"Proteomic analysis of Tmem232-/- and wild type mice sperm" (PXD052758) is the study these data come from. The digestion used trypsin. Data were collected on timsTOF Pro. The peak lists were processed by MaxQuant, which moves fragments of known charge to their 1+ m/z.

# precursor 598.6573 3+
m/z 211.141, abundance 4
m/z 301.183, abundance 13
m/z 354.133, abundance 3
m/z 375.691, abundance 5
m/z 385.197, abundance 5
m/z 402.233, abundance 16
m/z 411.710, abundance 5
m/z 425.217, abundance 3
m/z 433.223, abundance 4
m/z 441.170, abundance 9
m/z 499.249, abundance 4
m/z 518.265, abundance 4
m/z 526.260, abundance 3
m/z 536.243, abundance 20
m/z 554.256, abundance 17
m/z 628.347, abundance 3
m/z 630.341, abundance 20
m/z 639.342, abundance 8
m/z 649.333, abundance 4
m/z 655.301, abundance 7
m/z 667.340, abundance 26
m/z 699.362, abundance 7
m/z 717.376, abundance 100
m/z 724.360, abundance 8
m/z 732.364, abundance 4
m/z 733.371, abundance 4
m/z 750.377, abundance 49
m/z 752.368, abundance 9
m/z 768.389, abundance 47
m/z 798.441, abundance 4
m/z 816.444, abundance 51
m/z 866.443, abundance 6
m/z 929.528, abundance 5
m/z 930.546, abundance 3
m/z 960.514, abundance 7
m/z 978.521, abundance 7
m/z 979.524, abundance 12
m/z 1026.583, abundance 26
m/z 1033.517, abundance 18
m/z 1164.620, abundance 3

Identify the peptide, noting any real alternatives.
ESHSILTPLVSLDTPGK, probability 99%

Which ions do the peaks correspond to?
* 301.183 = y3
* 375.691 = b7-H2O++
* 402.233 = y4
* 433.223 = b8++
* 441.170 = b4
* 499.249 = y5-H2O
* 526.260 = a5
* 536.243 = b5-H2O
* 554.256 = b5
* 630.341 = y6
* 639.342 = a6
* 649.333 = b6-H2O
* 667.340 = b6
* 699.362 = y7-H2O
* 717.376 = y7
* 750.377 = b7-H2O
* 768.389 = b7
* 798.441 = y8-H2O
* 816.444 = y8
* 929.528 = y9
* 960.514 = b9-H2O
* 978.521 = b9
* 1026.583 = y10
* 1164.620 = b11